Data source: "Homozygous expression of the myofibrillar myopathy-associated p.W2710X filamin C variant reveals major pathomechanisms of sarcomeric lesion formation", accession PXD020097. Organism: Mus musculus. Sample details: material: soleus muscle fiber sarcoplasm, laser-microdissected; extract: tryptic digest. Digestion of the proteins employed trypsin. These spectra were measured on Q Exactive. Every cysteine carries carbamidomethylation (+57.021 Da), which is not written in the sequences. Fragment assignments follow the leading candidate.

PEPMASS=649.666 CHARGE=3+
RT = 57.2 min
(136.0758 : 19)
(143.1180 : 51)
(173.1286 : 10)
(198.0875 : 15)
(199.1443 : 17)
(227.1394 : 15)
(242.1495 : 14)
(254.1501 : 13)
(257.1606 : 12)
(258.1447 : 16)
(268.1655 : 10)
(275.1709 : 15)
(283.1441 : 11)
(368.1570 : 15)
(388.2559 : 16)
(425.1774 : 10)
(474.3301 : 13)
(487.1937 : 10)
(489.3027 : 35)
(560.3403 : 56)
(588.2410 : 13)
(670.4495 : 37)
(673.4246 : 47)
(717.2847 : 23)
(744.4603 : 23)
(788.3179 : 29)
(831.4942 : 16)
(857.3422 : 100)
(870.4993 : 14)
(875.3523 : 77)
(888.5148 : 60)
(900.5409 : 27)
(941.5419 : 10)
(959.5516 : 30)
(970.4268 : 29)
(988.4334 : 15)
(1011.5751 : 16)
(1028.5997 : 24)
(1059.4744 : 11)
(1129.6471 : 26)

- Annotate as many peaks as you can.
  275.1709 y2
388.2559 y3
489.3027 y4
560.3403 y5
673.4246 y6
744.4603 y7
831.4942 y8
888.5148 y9
959.5516 y10
368.1570 b3
425.1774 b4
588.2410 b5
717.2847 b6
788.3179 b7
875.3523 b8
988.4334 b9
1059.4744 b10
257.1606 y2-H2O
258.1447 y2-NH3
870.4993 y9-H2O
941.5419 y10-H2O
857.3422 b8-H2O
970.4268 b9-H2O
242.1495 internal LQ
487.1937 internal EHGY
136.0758 immonium Y

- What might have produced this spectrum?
  TEHGYEASIAGSAIATLQK
P(correct): 0.99
Other candidates: nothing close

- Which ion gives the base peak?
  Ion: b8-H2O. m/z: 857.3422. Corresponds to the first 8 residues (TEHGYEAS), charge 1+ after loss of water.